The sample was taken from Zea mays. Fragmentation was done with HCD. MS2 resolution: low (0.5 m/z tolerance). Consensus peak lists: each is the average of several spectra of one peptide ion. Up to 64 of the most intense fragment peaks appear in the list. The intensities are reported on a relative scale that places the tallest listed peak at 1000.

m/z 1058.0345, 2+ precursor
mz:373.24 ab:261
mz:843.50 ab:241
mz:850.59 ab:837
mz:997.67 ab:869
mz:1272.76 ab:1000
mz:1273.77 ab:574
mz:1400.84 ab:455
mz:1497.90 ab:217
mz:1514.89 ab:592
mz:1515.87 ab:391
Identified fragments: y7 850.59, y8 +F 997.67, y10 +FQ 1272.76, y11 +Q 1400.84, y12 +N 1514.89, b8 843.50, y12-NH3 1497.90, a4 373.24, y10 13C 1273.77, y12 13C 1515.87
Potential peptides: {"AAEESLNQFQFTPQHLVR": 0.90}
Mods: none | Molecular formula: C94H143N27O29 | Calculated monoisotopic mass: 2114.0545 Da | Explained intensity: 100% | Bonds covered: 5 of 17 | Stretches of unproven order: A1-L6, F9-Q10, T12-R18